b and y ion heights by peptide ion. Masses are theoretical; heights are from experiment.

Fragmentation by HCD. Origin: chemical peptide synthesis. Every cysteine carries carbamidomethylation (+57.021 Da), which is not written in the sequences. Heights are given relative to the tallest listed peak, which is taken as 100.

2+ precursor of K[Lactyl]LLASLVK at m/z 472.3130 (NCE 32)
1) 147.113=30 [y1]
2) 246.181=18 [y2]
3) 314.207=34 [b2]
4) 359.265=5 [y3]
5) 427.292=16 [b3]
6) 446.297=13 [y4]
7) 498.329=6 [b4]
8) 517.334=30 [y5]
9) 585.361=4 [b5]
10) 630.419=100 [y6]
11) 698.445=2 [b6]
12) 743.503=30 [y7]
13) 797.513=1 [b7]

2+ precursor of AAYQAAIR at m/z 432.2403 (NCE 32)
1) 143.081=27 [b2]
2) 175.119=26 [y1]
3) 215.642=1 [y4^2+]
4) 279.672=2 [y5^2+]
5) 288.203=8 [y2]
6) 306.145=8 [b3]
7) 359.240=22 [y3]
8) 361.203=17 [y6^2+]
9) 396.722=1 [y7^2+]
10) 430.277=100 [y4]
11) 434.203=2 [b4]
12) 505.241=1 [b5]
13) 558.336=78 [y5]
14) 576.278=2 [b6]
15) 689.362=1 [b7]
16) 721.399=58 [y6]
17) 792.436=9 [y7]

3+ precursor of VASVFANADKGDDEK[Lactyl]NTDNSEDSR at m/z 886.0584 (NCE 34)
1) 171.113=69 [b2]
2) 175.119=35 [y1]
3) 258.145=47 [b3]
4) 262.151=100 [y2]
5) 593.253=21 [y5]
6) 707.295=73 [y6]
7) 822.322=49 [y7]
8) 923.370=62 [y8]
9) 1037.413=70 [y9]
10) 1041.428=22 [y18^2+]
11) 1076.947=34 [y19^2+]
12) 1150.481=53 [y20^2+]
13) 1243.531=19 [y22^2+]
14) 1653.647=36 [y14]

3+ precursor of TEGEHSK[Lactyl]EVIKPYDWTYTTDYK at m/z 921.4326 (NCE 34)
1) 147.113=43 [y1]
2) 231.098=13 [b2]
3) 288.119=5 [b3]
4) 310.176=64 [y2]
5) 425.203=8 [y3]
6) 485.709=13 [b8^2+]
7) 526.251=7 [y4]
8) 535.243=7 [b9^2+]
9) 554.221=17 [b5]
10) 627.298=17 [y5]
11) 641.253=12 [b6]
12) 704.359=7 [b12^2+]
13) 726.820=19 [y11^2+]
14) 790.362=19 [y6]
15) 790.867=12 [y12^2+]
16) 841.369=18 [b7]
17) 843.404=7 [b14^2+]
18) 891.409=29 [y7]
19) 970.411=63 [b8]
20) 1069.480=100 [b9]
21) 1077.489=29 [y8]
22) 1105.039=10 [y17^2+]
23) 1182.564=55 [b10]
24) 1192.516=35 [y9]
25) 1310.659=9 [b11]
26) 1355.579=11 [y10]
27) 1452.632=69 [y11]
28) 1580.727=9 [y12]